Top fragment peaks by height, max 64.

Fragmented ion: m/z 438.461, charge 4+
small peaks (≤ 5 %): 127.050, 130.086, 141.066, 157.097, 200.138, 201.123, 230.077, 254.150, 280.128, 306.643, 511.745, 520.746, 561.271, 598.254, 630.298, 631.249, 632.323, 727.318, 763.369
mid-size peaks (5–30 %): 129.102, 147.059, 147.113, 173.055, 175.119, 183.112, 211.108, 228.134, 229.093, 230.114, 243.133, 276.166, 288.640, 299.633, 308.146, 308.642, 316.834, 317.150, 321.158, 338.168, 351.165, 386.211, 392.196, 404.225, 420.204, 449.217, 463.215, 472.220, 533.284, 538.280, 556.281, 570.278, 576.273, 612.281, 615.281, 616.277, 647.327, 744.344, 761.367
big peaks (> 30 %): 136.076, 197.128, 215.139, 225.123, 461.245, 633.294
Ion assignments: 147.113 (y1) | 321.158 (y2) | 392.196 (y3) | 449.217 (y4) | 612.281 (y5) | 306.643 (y5^2+) | 631.249 (b5) | 472.220 (b8^2+) | 520.746 (b9^2+) | 570.278 (b10^2+) | 129.102 (y1-18) | 130.086 (y1-17) | 463.215 (b8-18^2+) | 511.745 (b9-18^2+) | 561.271 (b10-18^2+) | 136.076 (imm(Y))
Proposed peptide: M(ox)RPDDSKPPVYGAC(pam)K (prob. 0.85) or MRP(ox)DDSKPPVYGAC(pam)K (prob. 0.10)
Modifications: oxidation on M1 and propionamide on C14 | Elemental formula: C74H119N21O24S2 | Share of listed intensity explained: 22% | Backbone bonds with an ion: 8 of 14 | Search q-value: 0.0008 | Specificity: one end was not made by the enzyme

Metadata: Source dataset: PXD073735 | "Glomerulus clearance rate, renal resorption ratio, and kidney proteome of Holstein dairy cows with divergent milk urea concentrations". The sample under study is from Bos taurus. Experimental condition: strain: German Holstein; material: kidney cortex and medulla; medium: total mixed ration, 15% crude protein. Peptides were generated by digestion with trypsin. The instrument in this experiment was Q Exactive HF.